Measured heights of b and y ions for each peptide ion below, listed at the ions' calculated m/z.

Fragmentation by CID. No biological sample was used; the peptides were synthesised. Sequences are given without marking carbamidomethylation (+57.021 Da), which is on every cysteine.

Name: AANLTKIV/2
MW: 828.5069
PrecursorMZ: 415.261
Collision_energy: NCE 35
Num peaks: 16
118.086 2 y1+
143.081 5 b2+
231.170 16 y2+
257.124 6 b3+
300.179 4 b6++
344.224 16 y6++
356.721 29 b7++
359.265 20 y3+
370.208 14 b4+
379.742 6 y7++
460.313 26 y4+
471.256 9 b5+
573.397 8 y5+
599.351 23 b6+
687.440 18 y6+
712.435 100 b7+

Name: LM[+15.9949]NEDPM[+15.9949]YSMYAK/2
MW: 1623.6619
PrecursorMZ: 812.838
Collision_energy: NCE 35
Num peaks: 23
261.127 8 b2+
375.170 4 b3+
381.213 8 y3+
455.196 2 y7++
503.722 3 y8++
504.212 18 b4+
512.254 9 y4+
599.286 23 y5+
619.239 45 b5+
682.779 6 y11++
756.296 13 y12++
762.349 12 y6+
863.327 5 b7+
909.384 2 y7+
1006.437 100 y8+
1026.391 11 b8+
1113.423 3 b9+
1121.464 55 y9+
1244.463 6 b10+
1250.507 9 y10+
1364.550 49 y11+
1407.526 6 b11+
1478.564 6 b12+

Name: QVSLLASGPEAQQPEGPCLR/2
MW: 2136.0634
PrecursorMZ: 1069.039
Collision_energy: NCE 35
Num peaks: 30
541.334 3 b5+
545.286 8 y4+
602.308 21 y5+
612.372 4 b6+
699.404 5 b7+
719.841 1 y13++
731.350 2 y6+
756.425 5 b8+
763.357 3 y14++
798.875 2 y15++
828.403 100 y7+
855.417 4 y16++
911.959 2 y17++
955.475 5 y18++
956.462 33 y8+
982.520 4 b10+
1005.010 1 y19++
1053.557 6 b11+
1084.520 13 y9+
1155.557 11 y10+
1181.616 9 b12+
1309.675 31 b13+
1381.653 27 y12+
1438.674 30 y13+
1525.706 24 y14+
1535.770 5 b15+
1592.792 2 b16+
1596.744 16 y15+
1709.828 3 y16+
1962.959 2 b19+

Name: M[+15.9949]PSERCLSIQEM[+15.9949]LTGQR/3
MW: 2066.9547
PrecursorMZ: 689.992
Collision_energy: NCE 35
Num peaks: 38
245.095 16 b2+
287.669 3 y5++
303.178 10 y2+
332.127 16 b3+
360.199 68 y3+
361.187 10 y6++
389.155 6 b6++
425.708 16 y7++
445.697 10 b7++
461.170 81 b4+
489.737 55 y8++
545.755 32 b9++
546.279 19 y9++
574.331 65 y5+
589.795 19 y10++
609.784 84 b10++
617.271 16 b5+
646.337 32 y11++
674.305 94 b11++
721.366 55 y6+
726.353 10 y12++
747.823 55 b12++
777.302 10 b6+
804.403 77 y13++
850.409 100 y7+
854.889 32 b14++
868.925 29 y14++
883.400 19 b15++
890.386 55 b7+
912.441 61 y15++
947.429 23 b16++
960.967 26 y16++
977.418 29 b8+
978.467 84 y8+
1090.502 42 b9+
1091.551 32 y9+
1178.583 10 y10+
1218.561 13 b10+

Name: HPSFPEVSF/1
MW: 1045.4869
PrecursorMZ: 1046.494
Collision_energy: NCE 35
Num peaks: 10
352.187 2 y3+
469.219 7 b4+
481.229 1 y4+
578.282 99 y5+
695.315 4 b6+
725.350 50 y6+
794.383 26 b7+
812.383 47 y7+
881.415 31 b8+
909.435 100 y8+